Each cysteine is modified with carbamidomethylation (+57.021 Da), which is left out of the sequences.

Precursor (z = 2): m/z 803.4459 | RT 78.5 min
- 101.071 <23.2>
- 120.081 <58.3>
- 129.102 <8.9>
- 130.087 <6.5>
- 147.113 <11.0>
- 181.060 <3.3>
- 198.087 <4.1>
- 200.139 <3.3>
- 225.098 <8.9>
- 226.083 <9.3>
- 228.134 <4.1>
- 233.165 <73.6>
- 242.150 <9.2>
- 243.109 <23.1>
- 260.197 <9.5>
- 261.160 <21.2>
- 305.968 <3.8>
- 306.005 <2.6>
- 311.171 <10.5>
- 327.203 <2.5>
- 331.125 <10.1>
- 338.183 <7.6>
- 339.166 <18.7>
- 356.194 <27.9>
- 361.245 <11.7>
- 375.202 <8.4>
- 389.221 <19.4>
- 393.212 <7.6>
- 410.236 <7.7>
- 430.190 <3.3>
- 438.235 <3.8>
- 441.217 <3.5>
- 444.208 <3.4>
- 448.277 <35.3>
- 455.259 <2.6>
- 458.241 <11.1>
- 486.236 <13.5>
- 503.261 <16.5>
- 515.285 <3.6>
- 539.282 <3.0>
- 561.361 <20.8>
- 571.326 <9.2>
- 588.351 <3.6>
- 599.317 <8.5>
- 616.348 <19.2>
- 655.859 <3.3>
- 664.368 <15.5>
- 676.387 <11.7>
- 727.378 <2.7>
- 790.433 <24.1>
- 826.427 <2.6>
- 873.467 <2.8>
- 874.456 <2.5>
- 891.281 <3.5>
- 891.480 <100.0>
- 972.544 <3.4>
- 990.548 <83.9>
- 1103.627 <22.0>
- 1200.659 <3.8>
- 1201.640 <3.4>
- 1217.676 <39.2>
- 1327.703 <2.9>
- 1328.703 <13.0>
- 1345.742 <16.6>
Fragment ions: imm Q 101.071, imm F 120.081, y1-H2O 129.102, y1-NH3 130.087, y1 147.113, int(NL-CO) 200.139, int(NL) 228.134, a2 233.165, int(IQ) 242.150, int(QN) 243.109, y2 260.197, b2 261.160, int(NLV) 327.203, int(TND) 331.125, int(IQN) 356.194, y3 361.245, b3 389.221, int(VTND) 430.190, int(TNDI) 444.208, y4 448.277, int(QNLV) 455.259, b4-NH3 486.236, b4 503.261, y5 561.361, a5 588.351, b5-NH3 599.317, b5 616.348, y12-H2O 2+ 664.368, y6 676.387, y7 790.433, y8-H2O 873.467, y8-NH3 874.456, y8 891.480, y9-H2O 972.544, y9 990.548, y10 1103.627, y11-NH3 1200.659, y11 1217.676, y12 1345.742
Proposed peptide: FIQNLVTNDISTLK - 0.99
Formula: C72H120N18O23 | Precursor error: -0.1 ppm | Share of listed intensity explained: 83% | Cleavages seen: 12 of 13 | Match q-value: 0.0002 | Measured neutral mass: 1604.877 Da

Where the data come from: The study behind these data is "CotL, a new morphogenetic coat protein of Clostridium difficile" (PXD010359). The specimen is from Clostridioides difficile 630. Sample details: strain: 630; material: spores; extract: total spore proteins, urea 8 M. The digesting enzyme was trypsin. Measured on Q Exactive HF (HCD).